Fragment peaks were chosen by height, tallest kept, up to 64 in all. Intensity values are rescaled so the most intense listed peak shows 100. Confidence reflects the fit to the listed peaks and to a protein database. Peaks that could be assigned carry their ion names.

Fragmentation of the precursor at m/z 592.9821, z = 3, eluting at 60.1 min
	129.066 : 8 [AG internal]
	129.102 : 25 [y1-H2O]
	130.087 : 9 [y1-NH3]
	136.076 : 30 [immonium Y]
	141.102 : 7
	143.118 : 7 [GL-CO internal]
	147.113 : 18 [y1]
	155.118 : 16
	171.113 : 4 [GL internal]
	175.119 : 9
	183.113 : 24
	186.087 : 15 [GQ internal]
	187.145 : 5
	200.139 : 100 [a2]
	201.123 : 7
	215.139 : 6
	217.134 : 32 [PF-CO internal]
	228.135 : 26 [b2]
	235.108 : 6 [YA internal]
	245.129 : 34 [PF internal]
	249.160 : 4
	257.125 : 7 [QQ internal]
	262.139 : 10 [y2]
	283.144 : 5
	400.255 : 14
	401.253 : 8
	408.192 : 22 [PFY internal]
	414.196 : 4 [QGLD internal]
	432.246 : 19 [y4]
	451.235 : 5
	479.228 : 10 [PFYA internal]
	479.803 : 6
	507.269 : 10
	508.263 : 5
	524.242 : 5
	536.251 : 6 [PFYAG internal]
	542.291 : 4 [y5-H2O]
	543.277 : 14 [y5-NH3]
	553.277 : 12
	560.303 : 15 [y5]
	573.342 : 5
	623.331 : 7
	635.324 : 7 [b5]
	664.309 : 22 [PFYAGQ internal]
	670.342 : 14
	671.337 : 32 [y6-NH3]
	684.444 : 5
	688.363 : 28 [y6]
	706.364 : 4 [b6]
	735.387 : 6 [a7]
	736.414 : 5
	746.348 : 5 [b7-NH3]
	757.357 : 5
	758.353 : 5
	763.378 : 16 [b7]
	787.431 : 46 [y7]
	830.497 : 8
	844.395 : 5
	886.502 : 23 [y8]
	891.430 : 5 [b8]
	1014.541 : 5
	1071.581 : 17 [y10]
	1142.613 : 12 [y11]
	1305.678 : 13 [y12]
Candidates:
- NLPFYAGQVVQQGLDK (firm, 99%)
Modifications: none
Elemental formula: C81H125N21O24
Calculated mass: 1775.9206 Da
Explained intensity: 76%
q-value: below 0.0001
Order not fixed by the main ion series: N1-L2, P3-F4, G13-L14

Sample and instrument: Sample from Maribacter sp. MAR_2009_72. Recorded for this sample: strain: MAR_2009_72 (DSM 29384); material: cells; medium: HaHa_100V with 0.3 g/L casamino acids; treatment: galactose; dose: 2 g/L; time: harvest at OD600 0.25. Proteolytic enzyme: trypsin. Acquisition details: instrument Q Exactive HF, fragmentation HCD.